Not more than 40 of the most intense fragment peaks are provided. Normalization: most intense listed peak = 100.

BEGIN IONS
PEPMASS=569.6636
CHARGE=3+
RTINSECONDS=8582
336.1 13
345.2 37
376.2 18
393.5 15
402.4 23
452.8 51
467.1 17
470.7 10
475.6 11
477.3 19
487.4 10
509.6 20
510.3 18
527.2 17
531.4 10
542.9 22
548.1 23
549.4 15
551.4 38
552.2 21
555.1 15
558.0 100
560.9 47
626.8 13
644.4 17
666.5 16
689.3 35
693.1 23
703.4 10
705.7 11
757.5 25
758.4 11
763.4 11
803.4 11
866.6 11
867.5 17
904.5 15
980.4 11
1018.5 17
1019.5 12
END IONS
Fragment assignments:
345.2,y4++
376.2,y1+
402.4,y5++
452.8,b6++
475.6,y6++
477.3,y2+
509.6,b7++
549.4,b8-H2O++
558.0,b8++
644.4,b4+
666.5,b10++
689.3,y4+
757.5,b5+
758.4,b5+ 13C
803.4,y5+
904.5,b6+
1018.5,b7+
1019.5,b7+ 13C
Proposed sequence: (tmt)-SLTLLM(ox)NPDTK(tmt), very high, 99%
Theoretical neutral mass: 1705.9690 Da
Matched intensity: 54%
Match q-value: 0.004
Source protein: Ceruloplasmin (Cp, Q61147)
Position in protein: 677-687
Organism: Mus musculus
Observed mass: 1705.969 Da

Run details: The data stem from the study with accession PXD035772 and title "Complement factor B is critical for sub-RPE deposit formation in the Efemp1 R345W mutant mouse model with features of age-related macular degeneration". Sample species: Mus musculus. The digesting enzyme was trypsin. Instrument: Orbitrap Fusion Lumos, CID. Fragments were measured at unit resolution, so match them within 0.5 m/z.